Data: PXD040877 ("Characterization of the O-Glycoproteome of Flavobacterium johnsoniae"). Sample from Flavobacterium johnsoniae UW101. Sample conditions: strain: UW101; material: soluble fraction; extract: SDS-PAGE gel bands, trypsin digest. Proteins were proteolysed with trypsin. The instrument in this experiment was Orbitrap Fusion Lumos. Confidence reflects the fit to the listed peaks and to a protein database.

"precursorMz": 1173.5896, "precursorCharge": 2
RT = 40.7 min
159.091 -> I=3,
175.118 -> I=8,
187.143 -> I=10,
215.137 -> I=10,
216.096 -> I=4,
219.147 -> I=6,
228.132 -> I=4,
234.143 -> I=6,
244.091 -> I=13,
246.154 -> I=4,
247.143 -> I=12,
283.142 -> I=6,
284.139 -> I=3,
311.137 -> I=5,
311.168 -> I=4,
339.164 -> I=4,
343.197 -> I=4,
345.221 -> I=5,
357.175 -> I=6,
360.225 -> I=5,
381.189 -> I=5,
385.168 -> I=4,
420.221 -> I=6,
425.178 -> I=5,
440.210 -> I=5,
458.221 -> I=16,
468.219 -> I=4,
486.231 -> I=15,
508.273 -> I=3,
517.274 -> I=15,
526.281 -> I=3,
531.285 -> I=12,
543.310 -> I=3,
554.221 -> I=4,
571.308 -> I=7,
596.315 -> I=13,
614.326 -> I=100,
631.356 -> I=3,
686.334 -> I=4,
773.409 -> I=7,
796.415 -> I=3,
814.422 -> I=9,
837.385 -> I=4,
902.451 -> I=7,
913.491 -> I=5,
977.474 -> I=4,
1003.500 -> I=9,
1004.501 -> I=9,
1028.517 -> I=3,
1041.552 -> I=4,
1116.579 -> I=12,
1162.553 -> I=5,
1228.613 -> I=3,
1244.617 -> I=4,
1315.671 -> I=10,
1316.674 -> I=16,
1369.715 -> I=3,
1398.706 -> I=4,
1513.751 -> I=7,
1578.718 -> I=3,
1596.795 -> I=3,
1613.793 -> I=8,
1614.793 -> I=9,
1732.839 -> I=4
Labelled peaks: [(234.143, "y2 +SK"), (420.221, "y3 +W"), (517.274, "y4 +P"), (614.326, "y5 +P"), (977.474, "y8 +TFD"), (215.137, "b2 +TI"), (458.221, "b4 +EN"), (571.308, "b5 +I"), (814.422, "b7 +KD"), (913.491, "b8 +V"), (1028.517, "b9 +D"), (1369.715, "b12 +VEI"), (1732.839, "b15 +TFD"), (596.315, "y5-H2O"), (440.210, "b4-H2O"), (796.415, "b7-H2O"), (187.143, "a2"), (543.310, "a5"), (216.096, "int(EN-CO)"), (228.132, "int(NI)"), (244.091, "int(EN)"), (284.139, "int(PW)"), (339.164, "int(IEN-H2O)"), (343.197, "int(KDV)"), (357.175, "int(IEN)"), (381.189, "int(PPW)"), (468.219, "int(PPWS)"), (159.091, "immonium W")]
Top candidate: TIENIKDVDVEITFDPPWSK
Chance of being right: 99%
PTMs: none
Molecular formula: C107H164N24O35
Explained intensity: 54%
Source protein: MIP18 family-like domain-containing protein (Fjoh_1175, A5FKR6)
Position in protein: 74-93
Species: Flavobacterium johnsoniae